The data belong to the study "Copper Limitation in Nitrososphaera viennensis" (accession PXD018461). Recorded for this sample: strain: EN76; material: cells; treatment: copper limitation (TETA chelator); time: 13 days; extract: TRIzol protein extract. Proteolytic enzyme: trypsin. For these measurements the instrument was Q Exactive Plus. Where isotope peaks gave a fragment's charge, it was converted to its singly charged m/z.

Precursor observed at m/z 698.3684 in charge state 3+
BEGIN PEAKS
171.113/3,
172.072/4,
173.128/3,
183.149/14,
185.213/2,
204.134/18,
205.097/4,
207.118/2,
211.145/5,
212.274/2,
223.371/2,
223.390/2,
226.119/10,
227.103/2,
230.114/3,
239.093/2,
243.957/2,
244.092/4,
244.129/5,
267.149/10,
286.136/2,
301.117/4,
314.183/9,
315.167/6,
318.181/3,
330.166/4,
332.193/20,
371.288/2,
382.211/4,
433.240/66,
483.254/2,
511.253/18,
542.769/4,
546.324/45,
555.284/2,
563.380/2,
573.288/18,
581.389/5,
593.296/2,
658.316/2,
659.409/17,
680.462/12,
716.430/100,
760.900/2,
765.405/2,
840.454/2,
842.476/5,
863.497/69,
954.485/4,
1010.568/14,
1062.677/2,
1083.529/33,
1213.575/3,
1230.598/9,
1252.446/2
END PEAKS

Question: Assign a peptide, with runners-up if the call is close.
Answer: DKSIEPLGNEFFGLITQGK [99%]

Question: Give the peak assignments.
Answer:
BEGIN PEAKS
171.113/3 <int LG>,
172.072/4 <int GN>,
173.128/3 <?>,
183.149/14 <int PL-CO>,
185.213/2 <?>,
204.134/18 <y2>,
205.097/4 <int FG>,
207.118/2 <?>,
211.145/5 <int PL>,
212.274/2 <?>,
223.371/2 <?>,
223.390/2 <?>,
226.119/10 <b2-H2O>,
227.103/2 <b2-NH3>,
230.114/3 <int TQ>,
239.093/2 <?>,
243.957/2 <?>,
244.092/4 <int NE>,
244.129/5 <b2>,
267.149/10 <?>,
286.136/2 <?>,
301.117/4 <int GNE>,
314.183/9 <y3-H2O>,
315.167/6 <y3-NH3>,
318.181/3 <int FGL>,
330.166/4 <int SIE>,
332.193/20 <y3>,
371.288/2 <?>,
382.211/4 <int PLGN>,
433.240/66 <y4>,
483.254/2 <?>,
511.253/18 <int PLGNE>,
542.769/4 <?>,
546.324/45 <y5>,
555.284/2 <?>,
563.380/2 <?>,
573.288/18 <b5>,
581.389/5 <?>,
593.296/2 <?>,
658.316/2 <int PLGNEF>,
659.409/17 <y6>,
680.462/12 <?>,
716.430/100 <y7>,
760.900/2 <?>,
765.405/2 <?>,
840.454/2 <b8>,
842.476/5 <?>,
863.497/69 <y8>,
954.485/4 <b9>,
1010.568/14 <y9>,
1062.677/2 <?>,
1083.529/33 <b10>,
1213.575/3 <b11-NH3>,
1230.598/9 <b11>,
1252.446/2 <?>
END PEAKS